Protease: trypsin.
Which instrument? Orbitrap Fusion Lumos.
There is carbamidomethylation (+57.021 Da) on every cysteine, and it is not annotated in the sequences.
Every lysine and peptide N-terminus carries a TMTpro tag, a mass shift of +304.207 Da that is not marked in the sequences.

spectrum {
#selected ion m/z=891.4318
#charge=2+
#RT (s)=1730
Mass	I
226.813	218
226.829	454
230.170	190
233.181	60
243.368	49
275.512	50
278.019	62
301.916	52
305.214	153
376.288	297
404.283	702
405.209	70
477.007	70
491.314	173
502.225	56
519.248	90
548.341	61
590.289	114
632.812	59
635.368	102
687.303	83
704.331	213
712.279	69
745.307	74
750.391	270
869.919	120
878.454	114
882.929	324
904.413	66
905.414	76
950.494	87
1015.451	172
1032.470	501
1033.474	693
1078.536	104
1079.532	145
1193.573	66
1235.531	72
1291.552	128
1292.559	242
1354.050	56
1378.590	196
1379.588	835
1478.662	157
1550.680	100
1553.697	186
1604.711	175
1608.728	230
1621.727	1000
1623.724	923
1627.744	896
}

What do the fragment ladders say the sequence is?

From precursor m/z 891.4318 and charge 2+, the neutral mass comes to 1780.849 Da.

Starting from water plus a proton (19.018), the y series reads from the C-terminus:
y(n) 405.209: +386.191 = an open gap
y(n) 519.248: +114.039 = N
y(n) 590.289: +71.041 = A
y(n) 704.331: +114.042 = N
y(n) 904.413: +200.082 = a gap consistent with A + E
y(n) 1032.470: +128.057 = Q
y(n) 1291.552: +259.082 = a gap consistent with C(+57.02) + V, or M + Q
y(n) 1378.590: +87.038 = S
Delta mass, final y ion to intact peptide (MH+): 403.27 = V with the terminal +304.21

Start at 1.007 (a proton) and follow the b series from the N-terminus:
b1 404.283: +403.276 = V with the terminal +304.21
b2 491.314: +87.031 = S
b3 548.341: +57.027 = G
b4 635.368: +87.027 = S
b5 750.391: +115.023 = D
b6 878.454: +128.063 = Q
b8 1078.536: +200.082 = a gap consistent with A + E

These singly charged ions give only part of the sequence: VSGSDQ<gap 200.082>NAN<gap 386.191>.

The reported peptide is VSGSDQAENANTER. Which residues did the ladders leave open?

AE accounts for the 200.082 gap (calc. 200.080).
TER accounts for the 386.191 gap (calc. 386.191).
Whole peptide: calculated 1780.851 Da, measured 1780.849.

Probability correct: 99%
Ions assigned: tag ion at 305.214 | a_1 at 376.288 | b_1 at 404.283 | y_3 at 405.209 | b_2 at 491.314 | y_4-NH3 at 502.225 | y_4 at 519.248 | b_3 at 548.341 | y_5 at 590.289 | b_4 at 635.368 | y_6-NH3 at 687.303 | y_6 at 704.331 | b_5 at 750.391 | b_6 at 878.454 | precursor-NH3^2 at 882.929 | y_8 at 904.413 | y_8 M+1 at 905.414 | y_9-NH3 at 1015.451 | y_9 at 1032.470 | b_8 at 1078.536 | y_12 at 1291.552 | y_13 at 1378.590